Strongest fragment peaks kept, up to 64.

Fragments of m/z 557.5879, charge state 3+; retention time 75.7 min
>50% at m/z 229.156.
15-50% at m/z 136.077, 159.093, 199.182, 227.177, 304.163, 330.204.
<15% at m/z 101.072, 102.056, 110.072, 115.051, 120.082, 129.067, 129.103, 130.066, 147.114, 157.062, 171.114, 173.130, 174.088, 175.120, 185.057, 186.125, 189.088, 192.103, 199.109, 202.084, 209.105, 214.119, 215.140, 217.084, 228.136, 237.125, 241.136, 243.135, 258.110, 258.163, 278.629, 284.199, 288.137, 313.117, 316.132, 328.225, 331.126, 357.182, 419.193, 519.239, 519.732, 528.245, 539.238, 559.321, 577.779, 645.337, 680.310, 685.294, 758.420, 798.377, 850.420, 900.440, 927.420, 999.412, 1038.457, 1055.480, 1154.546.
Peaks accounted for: y1 +R at 175.120, y2 +E at 304.163, y3 +D at 419.193, y4 2+ +H at 278.629, y5 +E at 685.294, y6 +L at 798.377, y7 +E at 927.420, y8 +Q at 1055.480, y8 2+ at 528.245, y9 +V at 1154.546, y9 2+ at 577.779, b2 +NS at 202.084, b3 +E at 331.126, y8-NH3 at 1038.457, y8-H2O 2+ at 519.239, y8-NH3 2+ at 519.732, b2-NH3 at 185.057, b3-H2O at 313.117, a2 at 174.088, Q immonium at 101.072, E immonium at 102.056, H immonium at 110.072, W immonium at 159.093
Candidate peptides:
1. NSEWVQELEHDER	99%
Chemical formula: C70H103N21O27
Source protein: Mitochondrial import inner membrane translocase subunit TIM54 (TIM54, P48990)
Organism: Candida albicans
Neutral mass: 1669.742 Da

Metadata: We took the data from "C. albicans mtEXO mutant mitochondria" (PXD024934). The biological source of the sample is Candida albicans. Sample conditions: material: isolated mitochondria; extract: FASP trypsin digest. The protein sample was treated with trypsin for digestion. MS/MS on LTQ Orbitrap Elite, fragmentation by HCD.